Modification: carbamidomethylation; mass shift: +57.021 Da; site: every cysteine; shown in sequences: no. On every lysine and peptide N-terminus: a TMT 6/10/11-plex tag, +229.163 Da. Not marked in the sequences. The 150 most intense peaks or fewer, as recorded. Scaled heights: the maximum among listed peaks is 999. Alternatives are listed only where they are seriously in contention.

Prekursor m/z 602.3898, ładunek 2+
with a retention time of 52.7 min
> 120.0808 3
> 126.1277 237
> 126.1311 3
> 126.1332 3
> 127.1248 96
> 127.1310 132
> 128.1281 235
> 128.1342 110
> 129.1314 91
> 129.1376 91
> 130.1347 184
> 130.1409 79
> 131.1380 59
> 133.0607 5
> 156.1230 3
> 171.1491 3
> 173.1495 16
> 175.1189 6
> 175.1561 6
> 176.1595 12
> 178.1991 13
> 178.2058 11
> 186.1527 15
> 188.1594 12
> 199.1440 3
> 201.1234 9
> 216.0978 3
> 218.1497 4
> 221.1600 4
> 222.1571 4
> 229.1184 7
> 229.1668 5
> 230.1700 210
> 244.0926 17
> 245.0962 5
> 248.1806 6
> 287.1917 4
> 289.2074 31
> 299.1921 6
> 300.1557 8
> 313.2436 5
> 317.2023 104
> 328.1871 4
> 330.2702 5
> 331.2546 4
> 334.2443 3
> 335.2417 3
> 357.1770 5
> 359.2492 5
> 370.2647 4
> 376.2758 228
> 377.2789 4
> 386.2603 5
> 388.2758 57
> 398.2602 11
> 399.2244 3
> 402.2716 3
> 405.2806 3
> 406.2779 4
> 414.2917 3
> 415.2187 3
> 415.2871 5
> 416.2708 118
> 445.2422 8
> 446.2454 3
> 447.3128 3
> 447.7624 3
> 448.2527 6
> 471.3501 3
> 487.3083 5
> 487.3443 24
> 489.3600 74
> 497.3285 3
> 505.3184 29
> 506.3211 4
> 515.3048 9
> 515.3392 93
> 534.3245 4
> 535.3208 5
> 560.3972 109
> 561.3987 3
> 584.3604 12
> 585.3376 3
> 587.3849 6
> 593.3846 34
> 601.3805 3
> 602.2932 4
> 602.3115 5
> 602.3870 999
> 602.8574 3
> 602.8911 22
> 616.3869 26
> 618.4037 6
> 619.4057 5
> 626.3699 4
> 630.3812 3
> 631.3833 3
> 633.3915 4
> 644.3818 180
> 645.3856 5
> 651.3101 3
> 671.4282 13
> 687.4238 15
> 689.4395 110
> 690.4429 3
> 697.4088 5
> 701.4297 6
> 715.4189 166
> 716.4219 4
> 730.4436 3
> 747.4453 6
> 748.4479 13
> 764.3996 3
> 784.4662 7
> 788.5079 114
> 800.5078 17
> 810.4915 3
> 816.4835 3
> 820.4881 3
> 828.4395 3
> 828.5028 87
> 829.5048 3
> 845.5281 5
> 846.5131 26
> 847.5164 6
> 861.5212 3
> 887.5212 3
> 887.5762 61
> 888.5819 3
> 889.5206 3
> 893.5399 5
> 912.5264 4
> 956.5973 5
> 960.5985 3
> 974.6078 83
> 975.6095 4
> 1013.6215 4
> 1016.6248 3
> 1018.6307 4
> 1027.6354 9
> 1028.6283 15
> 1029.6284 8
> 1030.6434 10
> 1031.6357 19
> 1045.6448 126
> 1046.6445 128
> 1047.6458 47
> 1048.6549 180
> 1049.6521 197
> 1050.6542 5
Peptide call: SVVEALK - 99%
PTMs: only the fixed ones; Formula: C49[13C]8H100N10[15N]2O15; Error: +0.9 ppm; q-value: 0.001; Protein: Ribosome-recycling factor, mitochondrial (Mrrf, Q9D6S7); Location: 94-100; Protein's organism: Mus musculus; Residues the ladder does not order: none
Labelled peaks: 376.2758 y(1) +K, 489.3600 y(2) +L, 560.3972 y(3) +A, 689.4395 y(4) +E, 788.5079 y(5) +V, 887.5762 y(6) +V, 317.2023 b(1) +S, 416.2708 b(2) +V, 515.3392 b(3) +V, 644.3818 b(4) +E, 715.4189 b(5) +A, 828.5028 b(6) +L, 359.2492 y(1)-NH3, 471.3501 y(2)-H2O, 671.4282 y(4)-H2O, 398.2602 b(2)-H2O, 497.3285 b(3)-H2O, 626.3699 b(4)-H2O, 697.4088 b(5)-H2O, 810.4915 b(6)-H2O, 289.2074 a(1), 388.2758 a(2), 487.3443 a(3), 616.3869 a(4), 687.4238 a(5), 800.5078 a(6), 593.3846 parent-H2O++, 602.3870 parent++, 171.1491 int(VV-CO), 199.1440 int(VV), 201.1234 int(VE-CO), 229.1184 int(VE), 300.1557 int(VEA), 328.1871 int(VVE), 399.2244 int(VVEA), 230.1700 tag ion, 126.1277 tag reporter, 126.1311 tag reporter, 126.1332 tag reporter, 127.1248 tag reporter, 127.1310 tag reporter, 128.1281 tag reporter, 128.1342 tag reporter, 129.1314 tag reporter, 129.1376 tag reporter, 130.1347 tag reporter, 130.1409 tag reporter, 131.1380 tag reporter, 377.2789 y(1) isotope, 561.3987 y(3) isotope, 602.8911 parent++ isotope, 645.3856 b(4) isotope, 690.4429 y(4) isotope, 716.4219 b(5) isotope, 829.5048 b(6) isotope, 888.5819 y(6) isotope

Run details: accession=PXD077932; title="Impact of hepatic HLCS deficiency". The origin of the sample is Mus musculus. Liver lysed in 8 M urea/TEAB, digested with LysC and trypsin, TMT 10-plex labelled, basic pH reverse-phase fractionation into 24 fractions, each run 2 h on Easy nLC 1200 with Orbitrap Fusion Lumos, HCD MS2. Experimental condition: run type: fraction series; material: liver; genotype: Hlcs floxed; time: 24 h fasted; tmt mix: eGFP-injected control and iCre-injected Hlcs liver knockout; fraction: 9. Protease for the digest: trypsin. The measurements used Orbitrap Fusion Lumos as the mass spectrometer and HCD for fragmentation.